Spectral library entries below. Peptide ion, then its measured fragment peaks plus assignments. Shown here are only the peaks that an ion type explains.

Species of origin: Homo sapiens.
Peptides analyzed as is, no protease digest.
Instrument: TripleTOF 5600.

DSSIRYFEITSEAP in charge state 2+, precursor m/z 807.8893
#1 116.070:51 (y1)
#2 187.104:26 (y2)
#3 547.259:10 (b9-H2O++)
#4 559.286:12 (b5)
#5 869.413:30 (b7)
#6 970.461:24 (a8)
#7 998.458:100 (b8)
#8 1083.541:11 (a9)
#9 1111.537:61 (b9)
#10 1194.596:14 (b10-H2O)
#11 1212.595:19 (b10)
#12 1281.614:13 (b11-H2O)
#13 1299.638:13 (b11)
#14 1400.669:24 (a12)
#15 1410.664:20 (b12-H2O)
#16 1428.665:38 (b12)
#17 1499.705:23 (b13)
#18 1499.733:23 (y13)
Estimated confidence: very high, 99%